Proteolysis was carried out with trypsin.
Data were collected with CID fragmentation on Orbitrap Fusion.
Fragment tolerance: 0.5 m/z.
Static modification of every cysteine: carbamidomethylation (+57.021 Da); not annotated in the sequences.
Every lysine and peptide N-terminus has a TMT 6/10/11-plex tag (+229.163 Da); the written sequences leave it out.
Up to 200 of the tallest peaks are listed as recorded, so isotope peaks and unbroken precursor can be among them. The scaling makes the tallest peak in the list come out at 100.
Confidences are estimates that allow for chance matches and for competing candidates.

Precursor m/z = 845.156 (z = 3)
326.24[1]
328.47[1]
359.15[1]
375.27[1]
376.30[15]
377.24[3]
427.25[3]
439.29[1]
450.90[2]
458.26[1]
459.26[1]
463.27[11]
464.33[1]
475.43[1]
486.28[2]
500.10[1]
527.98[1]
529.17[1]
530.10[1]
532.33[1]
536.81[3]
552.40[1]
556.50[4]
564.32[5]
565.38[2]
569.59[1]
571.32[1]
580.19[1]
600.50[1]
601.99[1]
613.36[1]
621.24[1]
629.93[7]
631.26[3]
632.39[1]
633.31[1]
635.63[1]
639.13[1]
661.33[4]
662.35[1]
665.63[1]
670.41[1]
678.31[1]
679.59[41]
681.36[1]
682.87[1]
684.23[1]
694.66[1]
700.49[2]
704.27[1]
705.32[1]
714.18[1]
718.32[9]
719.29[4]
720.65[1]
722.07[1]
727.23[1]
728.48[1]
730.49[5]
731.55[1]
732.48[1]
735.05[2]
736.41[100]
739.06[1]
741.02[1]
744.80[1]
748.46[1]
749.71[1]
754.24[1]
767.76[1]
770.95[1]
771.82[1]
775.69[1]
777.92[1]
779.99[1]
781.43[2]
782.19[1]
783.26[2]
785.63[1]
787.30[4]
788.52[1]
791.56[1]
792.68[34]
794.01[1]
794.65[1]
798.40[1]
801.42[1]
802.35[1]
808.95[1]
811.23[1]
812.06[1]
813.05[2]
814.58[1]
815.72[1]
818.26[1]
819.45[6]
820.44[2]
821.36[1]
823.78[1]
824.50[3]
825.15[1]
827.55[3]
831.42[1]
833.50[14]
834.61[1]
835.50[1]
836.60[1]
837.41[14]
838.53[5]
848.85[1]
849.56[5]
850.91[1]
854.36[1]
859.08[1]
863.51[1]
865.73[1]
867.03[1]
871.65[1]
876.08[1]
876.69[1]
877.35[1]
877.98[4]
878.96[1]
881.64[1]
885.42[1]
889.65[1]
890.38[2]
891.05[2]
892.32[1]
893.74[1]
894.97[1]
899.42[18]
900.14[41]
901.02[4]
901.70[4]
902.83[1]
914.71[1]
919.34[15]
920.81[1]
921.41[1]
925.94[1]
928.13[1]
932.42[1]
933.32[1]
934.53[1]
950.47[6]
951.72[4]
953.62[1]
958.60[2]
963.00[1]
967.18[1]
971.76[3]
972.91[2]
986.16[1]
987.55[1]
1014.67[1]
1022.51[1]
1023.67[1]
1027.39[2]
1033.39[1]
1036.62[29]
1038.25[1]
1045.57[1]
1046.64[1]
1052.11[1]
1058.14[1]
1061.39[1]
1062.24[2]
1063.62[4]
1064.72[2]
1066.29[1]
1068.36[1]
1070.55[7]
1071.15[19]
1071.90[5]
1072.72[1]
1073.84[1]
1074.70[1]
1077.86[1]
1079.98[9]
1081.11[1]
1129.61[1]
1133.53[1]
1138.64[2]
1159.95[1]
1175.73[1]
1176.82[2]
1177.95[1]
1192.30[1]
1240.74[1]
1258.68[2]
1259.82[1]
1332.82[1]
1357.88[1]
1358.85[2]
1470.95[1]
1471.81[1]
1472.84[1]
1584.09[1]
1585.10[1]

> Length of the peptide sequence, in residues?
Length: 21 residues.

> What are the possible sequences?
#1 TQTAVGIATGEVILITGDTSK: high

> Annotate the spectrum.
y1 376.30, y1 isotope 377.24, y2 463.27, y2 isotope 464.33, y3 564.32, y3 isotope 565.38, b4 631.26, b4 isotope 632.39, y4-H2O 661.33, y4-H2O isotope 662.35, b12++ 679.59, y5-H2O 718.32, y5-H2O isotope 719.29, b5 730.49, b5 isotope 731.55, y5 736.41, b6 787.30, b14++ 792.68, y6-H2O 819.45, y6 837.41, y6 isotope 838.53, b16++ 899.42, b17-H2O++ 919.34, y7 950.47, y8 1063.62, y8 isotope 1064.72, b20-H2O++ 1070.55, b20++ 1079.98, b11 1258.68, b11 isotope 1259.82

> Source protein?
Vacuolar protein sorting-associated protein 11 homolog (PAPYR_4711, A0ABQ8UJK0), residues 194 to 214.

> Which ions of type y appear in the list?
y1, y2, y3, y5, y6, y7 and y8.

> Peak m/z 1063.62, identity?
m/z 1063.62 is identified as y8, representing the last 8 residues (LITGDTSK), charge 1+.